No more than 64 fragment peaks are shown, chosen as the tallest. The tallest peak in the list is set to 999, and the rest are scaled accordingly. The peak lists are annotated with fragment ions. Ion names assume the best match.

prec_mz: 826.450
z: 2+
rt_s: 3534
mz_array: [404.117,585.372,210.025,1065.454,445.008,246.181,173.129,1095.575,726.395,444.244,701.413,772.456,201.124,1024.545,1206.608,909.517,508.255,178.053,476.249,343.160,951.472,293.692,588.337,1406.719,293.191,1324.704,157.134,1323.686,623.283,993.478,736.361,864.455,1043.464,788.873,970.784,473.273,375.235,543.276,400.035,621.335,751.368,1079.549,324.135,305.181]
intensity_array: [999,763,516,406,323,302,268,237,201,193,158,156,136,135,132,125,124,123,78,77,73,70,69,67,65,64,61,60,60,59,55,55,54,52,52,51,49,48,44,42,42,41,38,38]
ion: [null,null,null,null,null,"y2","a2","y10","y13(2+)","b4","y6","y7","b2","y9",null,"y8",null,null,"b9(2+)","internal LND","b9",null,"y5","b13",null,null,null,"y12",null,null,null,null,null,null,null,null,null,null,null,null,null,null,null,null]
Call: TVKDIADHAILNDVK (90%)
Modified residues: none; Elemental formula: C72H122N20O24; Calculated monoisotopic mass: 1650.8941 Da; Intensity explained: 35%; Cleavages seen: 10 of 14; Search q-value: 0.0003; Residues whose order the peaks leave open: T1-V2, L11-D13, V14-K15

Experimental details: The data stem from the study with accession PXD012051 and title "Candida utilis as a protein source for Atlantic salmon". The sample was taken from Salmo salar. The sample: material: blood plasma. The digestion used trypsin. Instrument = Q Exactive.